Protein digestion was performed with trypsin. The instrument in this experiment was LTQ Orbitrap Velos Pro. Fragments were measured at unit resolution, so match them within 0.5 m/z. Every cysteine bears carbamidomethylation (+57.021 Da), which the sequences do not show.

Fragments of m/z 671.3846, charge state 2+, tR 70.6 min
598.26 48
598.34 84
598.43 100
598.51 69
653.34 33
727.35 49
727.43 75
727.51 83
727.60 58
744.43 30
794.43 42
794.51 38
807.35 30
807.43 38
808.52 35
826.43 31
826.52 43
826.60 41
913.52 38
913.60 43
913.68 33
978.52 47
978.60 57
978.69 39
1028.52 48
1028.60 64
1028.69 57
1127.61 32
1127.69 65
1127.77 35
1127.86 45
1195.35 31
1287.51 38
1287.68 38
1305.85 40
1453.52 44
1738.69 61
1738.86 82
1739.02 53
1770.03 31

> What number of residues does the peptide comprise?
Length: 12 residues.

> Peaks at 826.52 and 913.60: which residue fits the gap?
A gap of 87.08 fits serine (S), residue mass 87.03.

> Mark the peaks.
598.43 [y5+]; 727.51 [y6+]; 826.52 [y7+]; 913.60 [y8+]; 1028.60 [y9+]; 1127.69 [y10+]; 744.43 [b7+]

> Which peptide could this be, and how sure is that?
LTVDSVEPQIIK
Certainty: almost certain